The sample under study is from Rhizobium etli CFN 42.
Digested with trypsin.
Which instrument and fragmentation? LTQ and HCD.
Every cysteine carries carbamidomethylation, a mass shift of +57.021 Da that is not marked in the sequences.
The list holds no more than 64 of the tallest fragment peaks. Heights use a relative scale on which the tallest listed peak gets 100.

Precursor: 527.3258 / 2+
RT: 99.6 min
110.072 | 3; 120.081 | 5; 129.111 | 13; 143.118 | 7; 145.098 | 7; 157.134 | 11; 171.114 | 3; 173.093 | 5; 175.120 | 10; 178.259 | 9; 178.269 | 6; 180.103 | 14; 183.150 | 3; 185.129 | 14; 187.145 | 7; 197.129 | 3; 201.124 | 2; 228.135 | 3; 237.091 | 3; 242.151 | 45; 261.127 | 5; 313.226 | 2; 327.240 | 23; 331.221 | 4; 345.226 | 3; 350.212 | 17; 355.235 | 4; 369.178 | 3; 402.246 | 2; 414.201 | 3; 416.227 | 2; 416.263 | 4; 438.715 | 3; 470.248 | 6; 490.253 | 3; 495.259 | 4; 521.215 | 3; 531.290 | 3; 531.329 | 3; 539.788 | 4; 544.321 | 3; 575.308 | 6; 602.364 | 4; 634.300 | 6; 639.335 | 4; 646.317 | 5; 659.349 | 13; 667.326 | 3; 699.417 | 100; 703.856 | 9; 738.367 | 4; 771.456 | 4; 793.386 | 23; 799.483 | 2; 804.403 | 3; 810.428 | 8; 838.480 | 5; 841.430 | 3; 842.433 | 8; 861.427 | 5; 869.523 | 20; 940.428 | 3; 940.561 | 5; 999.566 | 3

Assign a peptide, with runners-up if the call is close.
LAGLPASVVAR, 99%

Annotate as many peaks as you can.
mz,ion
175.12,y1+ +R
345.23,y3+ +VA
531.33,y5+ +SV
602.36,y6+ +A
699.42,y7+ +P
350.21,y7++
869.52,y9+ +GL
940.56,y10+ +A
185.13,b2+ +LA
242.15,b3+ +G
355.24,b4+ +L
157.13,a2+
327.24,a4+
143.12,internal GL-CO
171.11,internal GL

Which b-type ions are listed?
b2, b3 and b4.

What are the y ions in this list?
y1, y3, y5, y6, y7, y9 and y10.

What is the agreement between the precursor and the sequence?
From the calculated m/z, 527.3244, an error of +2.7 ppm follows.

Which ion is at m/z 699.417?
That's y7+ at m/z 699.417, in other words the last 7 residues (PASVVAR), charge 1+.